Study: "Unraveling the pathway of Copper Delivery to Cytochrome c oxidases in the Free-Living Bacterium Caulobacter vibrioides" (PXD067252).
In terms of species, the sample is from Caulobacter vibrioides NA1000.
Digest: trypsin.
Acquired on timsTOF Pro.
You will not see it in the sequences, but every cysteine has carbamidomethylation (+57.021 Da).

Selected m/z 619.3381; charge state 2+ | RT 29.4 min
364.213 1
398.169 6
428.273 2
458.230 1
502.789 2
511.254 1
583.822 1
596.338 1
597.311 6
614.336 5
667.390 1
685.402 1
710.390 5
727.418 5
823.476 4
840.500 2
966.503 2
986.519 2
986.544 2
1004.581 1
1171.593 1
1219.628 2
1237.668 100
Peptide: AYYLLGERPR (0.99)
Mods: none
Elemental formula: C57H88N16O15
Explained intensity: 92%
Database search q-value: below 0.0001
Protein's organism: Caulobacter vibrioides
Measured neutral mass: 1236.662 Da
Interpreted peaks:
m/z 1237.668: precursor
m/z 398.169: b3
m/z 597.311: y5-NH3
m/z 710.390: y6-NH3
m/z 727.418: y6
m/z 614.336: y5
m/z 823.476: y7-NH3
m/z 986.544: y8-NH3
m/z 966.503: b8
m/z 428.273: y3
m/z 840.500: y7
m/z 583.822: y9++
m/z 364.213: y6++
m/z 511.254: b4